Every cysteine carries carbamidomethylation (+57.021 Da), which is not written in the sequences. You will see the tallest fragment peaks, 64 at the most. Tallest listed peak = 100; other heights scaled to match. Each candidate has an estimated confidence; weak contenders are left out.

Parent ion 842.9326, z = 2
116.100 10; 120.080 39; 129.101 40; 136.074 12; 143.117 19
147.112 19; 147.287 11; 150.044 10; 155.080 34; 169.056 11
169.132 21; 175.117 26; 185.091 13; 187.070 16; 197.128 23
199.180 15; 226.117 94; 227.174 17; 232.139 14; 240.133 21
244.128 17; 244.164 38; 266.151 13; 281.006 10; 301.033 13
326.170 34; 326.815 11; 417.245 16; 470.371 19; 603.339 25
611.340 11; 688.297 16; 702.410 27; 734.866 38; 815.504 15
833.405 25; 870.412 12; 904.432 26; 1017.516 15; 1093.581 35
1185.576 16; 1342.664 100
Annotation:
y(1)	175.117
y(2)	232.139
y(8)	833.405
y(9)	904.432
y(10)	1017.516
y(13)	1342.664
b(3)	244.128
b(2)-H2O	155.080
b(3)-H2O	226.117
int PVE	326.170
Best hit: ATAVPVEIAEAACAVGR
Estimated probability: 0.90
PTMs: only the fixed ones | Formula: C71H121N21O24S | Calculated mass: 1683.8614 Da | Bonds covered: 7 of 16 | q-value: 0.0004 | Organism: Nitrospira moscoviensis | Neutral mass: 1683.851 Da | Order not shown by the fragments: A1-A3, P5-E7, E10-V15

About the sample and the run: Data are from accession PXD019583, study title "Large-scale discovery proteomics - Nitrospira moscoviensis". This one is from Nitrospira moscoviensis. Sample details: run type: fraction series; strain: M-1; genome: NZ_CP011801.1; material: cells; medium: NOB mineral salts medium with nitrite; setting: membrane bioreactor, steady state; extract: soluble protein fraction, high pH reversed-phase fractionated; fraction: high pH fraction 4. Proteolysis: trypsin. Instrument | Q Exactive.